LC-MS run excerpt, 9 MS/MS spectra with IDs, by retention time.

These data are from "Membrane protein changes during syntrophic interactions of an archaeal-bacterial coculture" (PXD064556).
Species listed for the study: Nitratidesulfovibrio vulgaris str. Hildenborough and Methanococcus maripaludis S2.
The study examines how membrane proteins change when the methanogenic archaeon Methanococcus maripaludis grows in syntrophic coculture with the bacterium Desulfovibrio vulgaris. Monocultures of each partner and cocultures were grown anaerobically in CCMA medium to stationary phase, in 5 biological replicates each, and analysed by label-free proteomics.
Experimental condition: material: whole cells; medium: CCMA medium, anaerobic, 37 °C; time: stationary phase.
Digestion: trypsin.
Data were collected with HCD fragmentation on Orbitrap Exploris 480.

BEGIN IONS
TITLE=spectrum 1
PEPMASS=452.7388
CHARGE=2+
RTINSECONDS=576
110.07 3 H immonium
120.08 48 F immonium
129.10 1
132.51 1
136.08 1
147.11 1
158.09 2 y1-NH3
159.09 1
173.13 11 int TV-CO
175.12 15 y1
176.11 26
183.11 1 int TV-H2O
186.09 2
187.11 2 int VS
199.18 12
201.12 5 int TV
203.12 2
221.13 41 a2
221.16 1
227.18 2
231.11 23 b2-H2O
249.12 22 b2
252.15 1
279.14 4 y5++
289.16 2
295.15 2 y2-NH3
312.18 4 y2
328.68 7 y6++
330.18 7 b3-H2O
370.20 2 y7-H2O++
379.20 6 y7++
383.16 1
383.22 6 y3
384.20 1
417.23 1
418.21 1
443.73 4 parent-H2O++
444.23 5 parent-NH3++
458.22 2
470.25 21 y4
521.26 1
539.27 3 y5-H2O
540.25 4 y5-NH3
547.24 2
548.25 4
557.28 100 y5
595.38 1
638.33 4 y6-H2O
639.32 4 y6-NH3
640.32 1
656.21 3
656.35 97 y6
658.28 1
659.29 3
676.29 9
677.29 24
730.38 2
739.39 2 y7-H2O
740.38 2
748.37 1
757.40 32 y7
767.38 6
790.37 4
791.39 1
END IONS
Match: FTVSSAHR
Estimated confidence: near certain
Error: +7.5 ppm; Protein: N5-carboxyaminoimidazole ribonucleotide mutase (purE, Q72ET1)

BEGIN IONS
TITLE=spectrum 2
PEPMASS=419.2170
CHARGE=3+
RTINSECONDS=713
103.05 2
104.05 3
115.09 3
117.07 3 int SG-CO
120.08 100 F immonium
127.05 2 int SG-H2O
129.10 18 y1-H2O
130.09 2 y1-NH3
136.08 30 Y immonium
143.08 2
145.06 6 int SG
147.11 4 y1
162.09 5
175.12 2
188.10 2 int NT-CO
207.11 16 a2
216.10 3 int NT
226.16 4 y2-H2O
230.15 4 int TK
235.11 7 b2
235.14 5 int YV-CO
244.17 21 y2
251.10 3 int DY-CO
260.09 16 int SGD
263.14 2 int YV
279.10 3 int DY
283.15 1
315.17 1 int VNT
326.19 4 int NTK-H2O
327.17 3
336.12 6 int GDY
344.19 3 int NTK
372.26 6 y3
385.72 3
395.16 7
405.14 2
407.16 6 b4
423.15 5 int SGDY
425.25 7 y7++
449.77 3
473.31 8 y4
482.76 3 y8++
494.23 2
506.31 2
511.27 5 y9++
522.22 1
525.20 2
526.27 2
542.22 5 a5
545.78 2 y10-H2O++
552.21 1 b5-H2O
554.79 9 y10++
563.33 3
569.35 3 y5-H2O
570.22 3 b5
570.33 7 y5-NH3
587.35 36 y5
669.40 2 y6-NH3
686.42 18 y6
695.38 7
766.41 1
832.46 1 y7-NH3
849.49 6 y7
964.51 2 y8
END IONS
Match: FSGDYVNTKPK
Estimated confidence: near certain
Error: +3.8 ppm; Protein: Tungsten-containing formylmethanofuran dehydrogenase 2 subunit C (fwdC, P0CW43)

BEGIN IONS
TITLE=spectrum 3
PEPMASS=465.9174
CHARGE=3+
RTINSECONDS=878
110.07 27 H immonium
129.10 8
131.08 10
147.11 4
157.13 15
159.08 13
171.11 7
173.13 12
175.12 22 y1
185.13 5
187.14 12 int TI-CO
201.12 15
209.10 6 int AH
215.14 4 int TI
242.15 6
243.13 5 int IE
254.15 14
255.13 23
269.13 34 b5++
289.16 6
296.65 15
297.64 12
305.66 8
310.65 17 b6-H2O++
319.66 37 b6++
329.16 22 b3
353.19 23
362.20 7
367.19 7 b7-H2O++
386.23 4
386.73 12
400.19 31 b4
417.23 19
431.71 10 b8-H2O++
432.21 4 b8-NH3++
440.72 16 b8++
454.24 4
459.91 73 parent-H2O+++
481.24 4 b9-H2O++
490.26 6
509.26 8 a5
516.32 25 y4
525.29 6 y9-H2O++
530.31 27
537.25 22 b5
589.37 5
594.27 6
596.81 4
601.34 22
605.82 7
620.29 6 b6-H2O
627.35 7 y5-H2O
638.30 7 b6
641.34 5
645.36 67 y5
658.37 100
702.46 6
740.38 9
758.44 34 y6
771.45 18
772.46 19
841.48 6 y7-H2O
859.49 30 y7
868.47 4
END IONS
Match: RGDAHTIEVLER
Estimated confidence: near certain
Error: +2.7 ppm; Protein: Conserved archaeal protein (MMP0141, Q6M0X7)
Likely also present: ASLGALQNR (2+, m/z 465.26): b2 159.08, y2 289.16, y4 530.31, y5 601.34, y6 658.37, y7 771.45

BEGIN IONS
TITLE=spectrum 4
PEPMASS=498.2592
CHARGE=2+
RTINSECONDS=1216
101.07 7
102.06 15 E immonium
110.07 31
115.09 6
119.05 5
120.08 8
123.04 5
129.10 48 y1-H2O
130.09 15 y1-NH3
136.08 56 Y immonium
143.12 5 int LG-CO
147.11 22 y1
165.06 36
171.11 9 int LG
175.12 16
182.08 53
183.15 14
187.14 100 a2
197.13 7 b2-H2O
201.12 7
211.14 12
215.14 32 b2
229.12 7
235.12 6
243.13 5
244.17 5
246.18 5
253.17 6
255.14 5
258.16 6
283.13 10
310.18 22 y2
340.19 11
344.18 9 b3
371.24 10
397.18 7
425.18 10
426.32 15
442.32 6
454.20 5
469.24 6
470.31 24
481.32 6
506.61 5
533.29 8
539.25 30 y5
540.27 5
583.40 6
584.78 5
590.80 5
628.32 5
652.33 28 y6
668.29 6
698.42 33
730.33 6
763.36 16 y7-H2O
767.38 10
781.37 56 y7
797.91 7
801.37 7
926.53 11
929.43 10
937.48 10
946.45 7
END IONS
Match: TLELGGDYK
Estimated confidence: near certain
Error: +6.7 ppm; Protein: Ornithine cyclodeaminase (MMP1218, Q6LXX7)
Likely also present: TRIVLDLDKGPDGHEVVK (4+, m/z 498.53): y2 246.18, b2 258.16, b3 371.24, b4 470.31, b6 698.42, b8 926.53, y9 937.48

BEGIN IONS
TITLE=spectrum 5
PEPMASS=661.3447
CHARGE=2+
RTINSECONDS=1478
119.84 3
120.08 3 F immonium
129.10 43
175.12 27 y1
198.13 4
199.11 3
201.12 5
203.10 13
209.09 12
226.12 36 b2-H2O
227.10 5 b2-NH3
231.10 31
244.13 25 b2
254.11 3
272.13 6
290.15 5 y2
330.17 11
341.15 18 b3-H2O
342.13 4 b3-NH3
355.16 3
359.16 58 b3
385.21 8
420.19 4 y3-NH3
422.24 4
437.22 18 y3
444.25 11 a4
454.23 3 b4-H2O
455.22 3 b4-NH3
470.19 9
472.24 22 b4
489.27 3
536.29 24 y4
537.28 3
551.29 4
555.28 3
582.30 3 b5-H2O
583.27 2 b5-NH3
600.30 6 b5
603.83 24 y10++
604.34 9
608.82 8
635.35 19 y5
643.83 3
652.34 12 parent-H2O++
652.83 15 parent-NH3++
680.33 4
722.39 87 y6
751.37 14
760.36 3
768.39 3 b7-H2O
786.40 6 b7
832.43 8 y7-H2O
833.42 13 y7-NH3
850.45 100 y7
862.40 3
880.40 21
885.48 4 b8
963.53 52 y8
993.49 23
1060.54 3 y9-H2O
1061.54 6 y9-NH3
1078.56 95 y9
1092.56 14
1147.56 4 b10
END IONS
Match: DKDIQSVVFDR
Estimated confidence: near certain
Error: +5.6 ppm; Protein: Large ribosomal subunit protein uL18 (rplR, Q72CG4)

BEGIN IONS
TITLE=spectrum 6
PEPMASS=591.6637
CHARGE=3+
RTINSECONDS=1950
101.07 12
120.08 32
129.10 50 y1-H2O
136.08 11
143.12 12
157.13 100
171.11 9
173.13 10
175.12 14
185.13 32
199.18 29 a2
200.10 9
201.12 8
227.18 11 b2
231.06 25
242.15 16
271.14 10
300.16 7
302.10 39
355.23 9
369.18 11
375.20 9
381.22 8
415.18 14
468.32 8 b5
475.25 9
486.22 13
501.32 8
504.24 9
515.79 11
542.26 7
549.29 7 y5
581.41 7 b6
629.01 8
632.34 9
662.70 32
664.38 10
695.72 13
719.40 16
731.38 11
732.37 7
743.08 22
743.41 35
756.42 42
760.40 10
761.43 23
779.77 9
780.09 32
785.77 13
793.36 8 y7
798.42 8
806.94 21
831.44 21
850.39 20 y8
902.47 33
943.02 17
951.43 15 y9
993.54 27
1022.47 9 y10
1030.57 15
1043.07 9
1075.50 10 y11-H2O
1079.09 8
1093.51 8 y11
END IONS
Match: LIAIGIVAATGDETATEK
Estimated confidence: very likely
Error: +7.1 ppm; Protein: Carboxymuconolactone decarboxylase-like domain-containing protein (MMP1156, Q6LY37)
Likely also present: ALDDAIQAAVTGSKTPAEALKAAQKEAER (5+, m/z 591.52): y1 175.12, b2 185.13, b3 300.16, y3 375.20, b4 415.18, b5 486.22, y4 504.24, y5 632.34, y6 760.40, y7 831.44, y8 902.47, y9 1030.57

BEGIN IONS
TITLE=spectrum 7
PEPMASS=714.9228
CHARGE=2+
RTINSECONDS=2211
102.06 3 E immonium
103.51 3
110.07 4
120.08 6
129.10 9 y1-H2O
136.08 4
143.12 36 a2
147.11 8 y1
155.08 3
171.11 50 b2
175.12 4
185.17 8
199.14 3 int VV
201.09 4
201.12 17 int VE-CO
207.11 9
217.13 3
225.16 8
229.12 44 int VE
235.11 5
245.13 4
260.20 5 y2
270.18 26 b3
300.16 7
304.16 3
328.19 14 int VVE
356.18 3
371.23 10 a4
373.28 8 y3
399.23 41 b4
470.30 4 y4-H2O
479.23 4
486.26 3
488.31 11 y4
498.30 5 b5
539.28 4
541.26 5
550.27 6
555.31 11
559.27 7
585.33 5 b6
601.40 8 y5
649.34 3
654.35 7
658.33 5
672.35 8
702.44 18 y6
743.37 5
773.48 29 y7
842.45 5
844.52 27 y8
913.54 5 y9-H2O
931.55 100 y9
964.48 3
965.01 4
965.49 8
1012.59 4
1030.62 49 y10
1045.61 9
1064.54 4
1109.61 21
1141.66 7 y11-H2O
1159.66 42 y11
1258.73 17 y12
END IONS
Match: AVVEVSAATLDLLK
Estimated confidence: near certain
Error: +5.2 ppm; Protein: Cyclic pyranopterin monophosphate synthase (moaC, Q72FC5)

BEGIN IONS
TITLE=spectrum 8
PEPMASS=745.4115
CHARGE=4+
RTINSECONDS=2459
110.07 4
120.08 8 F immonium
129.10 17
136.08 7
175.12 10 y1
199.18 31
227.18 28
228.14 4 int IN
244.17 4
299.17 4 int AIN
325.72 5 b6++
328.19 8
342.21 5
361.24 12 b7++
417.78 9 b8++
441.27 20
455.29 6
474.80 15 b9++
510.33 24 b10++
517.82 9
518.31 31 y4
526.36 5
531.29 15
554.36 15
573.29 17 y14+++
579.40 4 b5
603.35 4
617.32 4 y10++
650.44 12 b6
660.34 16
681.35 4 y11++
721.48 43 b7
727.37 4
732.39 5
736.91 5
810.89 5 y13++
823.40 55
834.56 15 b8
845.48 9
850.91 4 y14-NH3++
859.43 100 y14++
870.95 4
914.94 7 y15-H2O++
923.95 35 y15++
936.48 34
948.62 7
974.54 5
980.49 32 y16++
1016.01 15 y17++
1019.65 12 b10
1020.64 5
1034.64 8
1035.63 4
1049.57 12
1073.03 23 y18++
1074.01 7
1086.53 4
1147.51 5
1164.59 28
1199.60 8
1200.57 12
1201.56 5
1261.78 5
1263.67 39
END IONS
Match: LRPIVAAINALEPQMQSLRDEDFPVR
Estimated confidence: near certain
Error: +12.1 ppm; Protein: Protein translocase subunit SecA (secA, Q72DV4)
Likely also present: LIVDLIYEGGLER (2+, m/z 745.42): b2 227.18, b4 441.27, y5 531.29, b5 554.36, y6 660.34, y7 823.40, y8 936.48, y9 1049.57, y10 1164.59, y11 1263.67

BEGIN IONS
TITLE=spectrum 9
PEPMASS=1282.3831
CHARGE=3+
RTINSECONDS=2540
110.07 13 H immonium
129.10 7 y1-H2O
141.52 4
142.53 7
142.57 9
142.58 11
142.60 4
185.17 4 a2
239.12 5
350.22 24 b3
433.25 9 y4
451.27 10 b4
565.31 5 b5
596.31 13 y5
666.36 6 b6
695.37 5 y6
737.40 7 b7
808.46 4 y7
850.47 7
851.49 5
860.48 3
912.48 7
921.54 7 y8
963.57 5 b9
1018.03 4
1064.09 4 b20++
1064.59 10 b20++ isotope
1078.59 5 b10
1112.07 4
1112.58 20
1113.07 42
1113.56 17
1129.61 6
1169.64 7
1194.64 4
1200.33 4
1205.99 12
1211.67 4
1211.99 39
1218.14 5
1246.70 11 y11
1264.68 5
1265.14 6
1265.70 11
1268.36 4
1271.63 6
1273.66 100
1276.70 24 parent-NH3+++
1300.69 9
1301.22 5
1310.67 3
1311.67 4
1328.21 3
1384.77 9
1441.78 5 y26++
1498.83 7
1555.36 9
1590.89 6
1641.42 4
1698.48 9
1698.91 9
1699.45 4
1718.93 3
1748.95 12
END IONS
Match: VIHTNTALIDLLQRPGTPADWTGKPLDILVYGQTK
Estimated confidence: very likely
Error: +10.1 ppm; Protein: Methyl-accepting chemotaxis protein (DVU_2738, Q727W6)